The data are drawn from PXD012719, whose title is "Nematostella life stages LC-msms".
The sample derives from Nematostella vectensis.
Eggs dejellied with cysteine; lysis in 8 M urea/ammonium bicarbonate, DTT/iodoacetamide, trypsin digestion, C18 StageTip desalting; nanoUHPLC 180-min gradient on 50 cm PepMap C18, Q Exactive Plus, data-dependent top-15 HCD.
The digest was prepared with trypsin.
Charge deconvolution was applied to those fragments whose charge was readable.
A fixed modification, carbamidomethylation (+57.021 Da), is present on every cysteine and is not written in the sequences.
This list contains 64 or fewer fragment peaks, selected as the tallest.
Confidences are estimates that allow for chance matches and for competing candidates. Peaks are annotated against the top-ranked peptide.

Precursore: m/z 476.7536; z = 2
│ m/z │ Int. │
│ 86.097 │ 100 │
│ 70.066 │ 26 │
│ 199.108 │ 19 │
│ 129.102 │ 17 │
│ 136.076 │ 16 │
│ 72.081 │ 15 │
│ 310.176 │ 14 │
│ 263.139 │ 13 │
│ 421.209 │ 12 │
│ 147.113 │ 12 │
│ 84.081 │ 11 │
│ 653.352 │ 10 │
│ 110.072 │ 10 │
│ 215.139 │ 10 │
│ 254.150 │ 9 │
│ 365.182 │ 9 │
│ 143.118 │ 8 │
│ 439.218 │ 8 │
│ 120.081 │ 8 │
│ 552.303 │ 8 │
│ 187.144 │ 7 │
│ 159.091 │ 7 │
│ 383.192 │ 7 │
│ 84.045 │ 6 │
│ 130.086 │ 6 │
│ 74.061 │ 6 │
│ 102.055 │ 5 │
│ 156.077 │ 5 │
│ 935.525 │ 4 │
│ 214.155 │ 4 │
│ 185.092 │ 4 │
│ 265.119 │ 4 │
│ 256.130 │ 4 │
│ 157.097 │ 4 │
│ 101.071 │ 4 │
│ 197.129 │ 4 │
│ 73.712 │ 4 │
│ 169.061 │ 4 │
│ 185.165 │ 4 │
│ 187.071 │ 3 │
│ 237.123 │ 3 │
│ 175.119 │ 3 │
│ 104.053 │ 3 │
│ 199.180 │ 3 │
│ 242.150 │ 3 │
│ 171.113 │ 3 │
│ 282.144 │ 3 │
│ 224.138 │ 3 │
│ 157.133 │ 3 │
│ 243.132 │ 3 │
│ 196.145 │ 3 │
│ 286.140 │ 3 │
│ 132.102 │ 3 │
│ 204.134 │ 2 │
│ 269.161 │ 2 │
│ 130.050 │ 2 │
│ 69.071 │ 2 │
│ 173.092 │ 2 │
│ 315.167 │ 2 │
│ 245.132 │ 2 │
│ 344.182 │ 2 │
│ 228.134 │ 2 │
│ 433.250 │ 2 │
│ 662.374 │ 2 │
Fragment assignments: 86.097 = imm L/I | 129.102 = y1-H2O | 136.076 = imm Y | 310.176 = y2 | 421.209 = y3-H2O | 147.113 = y1 | 84.081 = imm K-NH3 | 653.352 = y5 | 215.139 = IT internal | 143.118 = GI-CO internal | 439.218 = y3 | 552.303 = y4 | 187.144 = IT-CO internal | 383.192 = b4-H2O | 84.045 = imm E-H2O | 130.086 = y1-NH3 | 74.061 = imm T | 102.055 = a1 | 197.129 = IT-H2O internal | 169.061 = b2-H2O | 187.071 = b2 | 171.113 = GI internal | 282.144 = b3-H2O | 243.132 = IE internal | 344.182 = TIE internal
Rank 1: EGITIEYK
Assignment confidence: 99%
Calculated mass: 951.4913 Da
Protein match: Uncharacterized protein (NEMVEDRAFT_v1g203643, A7RXK8)
Species: Nematostella vectensis
Measured neutral mass: 951.493 Da
Order not fixed by the main ion series: E1-G2